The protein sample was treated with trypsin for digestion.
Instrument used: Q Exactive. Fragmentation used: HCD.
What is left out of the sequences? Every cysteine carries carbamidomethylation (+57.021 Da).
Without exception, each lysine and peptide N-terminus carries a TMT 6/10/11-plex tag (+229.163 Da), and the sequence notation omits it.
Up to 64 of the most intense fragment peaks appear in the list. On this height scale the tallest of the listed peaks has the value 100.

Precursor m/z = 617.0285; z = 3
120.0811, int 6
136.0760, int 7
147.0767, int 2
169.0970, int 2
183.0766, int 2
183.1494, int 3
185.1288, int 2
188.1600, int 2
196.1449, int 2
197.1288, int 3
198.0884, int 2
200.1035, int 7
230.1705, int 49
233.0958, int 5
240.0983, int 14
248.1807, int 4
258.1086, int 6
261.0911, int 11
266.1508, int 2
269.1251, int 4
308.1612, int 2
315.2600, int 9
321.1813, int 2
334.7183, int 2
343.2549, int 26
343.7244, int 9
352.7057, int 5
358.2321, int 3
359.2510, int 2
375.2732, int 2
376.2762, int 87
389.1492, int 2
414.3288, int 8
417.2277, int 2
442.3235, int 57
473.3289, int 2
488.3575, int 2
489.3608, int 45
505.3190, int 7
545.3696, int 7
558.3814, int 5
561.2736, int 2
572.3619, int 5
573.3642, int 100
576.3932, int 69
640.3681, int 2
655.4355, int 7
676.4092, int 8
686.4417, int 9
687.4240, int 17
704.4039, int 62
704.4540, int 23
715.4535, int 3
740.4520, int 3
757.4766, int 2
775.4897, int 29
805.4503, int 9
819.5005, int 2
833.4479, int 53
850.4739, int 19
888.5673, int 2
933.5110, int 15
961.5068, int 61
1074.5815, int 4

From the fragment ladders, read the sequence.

Precursor record: m/z 617.0285 | charge 3+ | neutral mass 1848.064 Da.

Beginning at water plus a proton (19.018), read the y ions from the C-terminus:
y1 376.2762: +357.2584 = K(+229.16)
y2 489.3608: +113.0846 = L/I
y3 576.3932: +87.0324 = S
y4 704.4540: +128.0608 = Q
y5 775.4897: +71.0357 = A
y6 888.5673: +113.0776 = L/I
End of the y ladder to MH+: 960.50 = an open gap

b series, N-terminal end first, starting from the mass of a proton (1.007):
b1 343.2549: +342.2476 = L/I with the terminal +229.16
b2 442.3235: +99.0686 = V
b3 573.3642: +131.0407 = M
b4 704.4039: +131.0397 = M
b5 833.4479: +129.0440 = E
b6 961.5068: +128.0589 = Q
b7 1074.5815: +113.0747 = L/I

matched_peptide = LVMMEQIAQSLK; calculated_mass = 1848.062 Da. These steps cannot tell L from I.

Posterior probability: 99%
Ion assignments:
| m/z | ion |
|---|---|
| 376.2762 | y1+ +K |
| 489.3608 | y2+ +L |
| 576.3932 | y3+ +S |
| 704.4540 | y4+ +Q |
| 775.4897 | y5+ +A |
| 888.5673 | y6+ +I |
| 343.2549 | b1+ +L |
| 442.3235 | b2+ +V |
| 573.3642 | b3+ +M |
| 704.4039 | b4+ +M |
| 833.4479 | b5+ +E |
| 961.5068 | b6+ +Q |
| 1074.5815 | b7+ +I |
| 359.2510 | y1-NH3+ |
| 558.3814 | y3-H2O+ |
| 686.4417 | y4-H2O+ |
| 687.4240 | y4-NH3+ |
| 343.7244 | y4-H2O++ |
| 757.4766 | y5-H2O+ |
| 315.2600 | a1+ |
| 414.3288 | a2+ |
| 545.3696 | a3+ |
| 676.4092 | a4+ |
| 805.4503 | a5+ |
| 933.5110 | a6+ |
| 185.1288 | int(IA) |
| 200.1035 | int(AQ) |
| 233.0958 | int(ME-CO) |
| 240.0983 | int(EQ-H2O) |
| 258.1086 | int(EQ) |
| 261.0911 | int(ME) |
| 389.1492 | int(MEQ) |
| 230.1705 | intact tag |